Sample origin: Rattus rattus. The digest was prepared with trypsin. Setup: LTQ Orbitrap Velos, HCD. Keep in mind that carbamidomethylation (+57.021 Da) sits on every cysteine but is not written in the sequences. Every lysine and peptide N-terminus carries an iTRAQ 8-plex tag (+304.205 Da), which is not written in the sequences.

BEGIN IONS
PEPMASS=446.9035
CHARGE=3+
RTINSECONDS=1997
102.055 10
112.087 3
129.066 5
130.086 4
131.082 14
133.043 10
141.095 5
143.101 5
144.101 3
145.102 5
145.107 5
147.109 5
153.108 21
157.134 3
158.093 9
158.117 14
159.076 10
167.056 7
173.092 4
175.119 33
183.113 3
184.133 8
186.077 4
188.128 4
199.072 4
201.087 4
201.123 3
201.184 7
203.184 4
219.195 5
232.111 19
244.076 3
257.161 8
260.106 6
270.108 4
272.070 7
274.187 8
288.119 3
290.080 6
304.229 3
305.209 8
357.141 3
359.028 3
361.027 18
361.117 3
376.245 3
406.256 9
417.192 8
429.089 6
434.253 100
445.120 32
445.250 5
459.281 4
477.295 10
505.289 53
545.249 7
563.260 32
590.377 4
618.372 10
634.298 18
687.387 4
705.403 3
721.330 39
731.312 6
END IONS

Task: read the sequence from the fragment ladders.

Since the precursor at m/z 446.9035 has charge 3+, its neutral mass is 1337.689 Da.

y ions: C-terminus first, starting mass water plus a proton (19.018):
y1 175.119: +156.101 = R
y2 274.187: +99.068 = V
y4 563.260: +289.073 = tentatively C(+57.02) + E, order unknown
y5 634.298: +71.038 = A
y6 721.330: +87.032 = S
Subtracting the last y ion from MH+: 617.37 = a gap of unknown composition

b series | from N-terminus | start H+ (1.007):
b1 434.253: +433.246 = E with the terminal +304.21
b2 505.289: +71.036 = A
b3 618.372: +113.083 = L/I
b4 705.403: +87.031 = S

That gives EALSA[gap 289.073]VR; these steps do not settle the rest. Mass does not tell L from I, so L stands for either.

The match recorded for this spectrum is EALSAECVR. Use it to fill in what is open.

The gap of 289.073 is EC[Carbamidomethyl], calculated 289.073.
The whole peptide comes to 1337.692 Da, against 1337.689 measured.

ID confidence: very high, 99%
Peak identities: 434.253 is b1, 505.289 is b2, 721.330 is y6, 175.119 is y1, 563.260 is y4, 232.111 is int CV-CO, 634.298 is y5, 131.082 is int SA-CO, 133.043 is Imm-C(cam), 477.295 is a2, 102.055 is Imm-E, 618.372 is b3, 159.076 is int SA, 158.093 is y1-NH3, 406.256 is a1, 417.192 is y3-NH3, 274.187 is y2, 257.161 is y2-NH3, 305.209 is whole tag, 545.249 is y4-H2O, 272.070 is int EC-H2O, 290.080 is int EC, 260.106 is int CV, 590.377 is a3, 270.108 is int SAE-H2O, 173.092 is int AE-CO, 201.087 is int AE, 361.117 is int AEC, 288.119 is int SAE, 183.113 is int LS-H2O, 112.087 is Imm-R-NH3, 705.403 is b4, 201.123 is int LS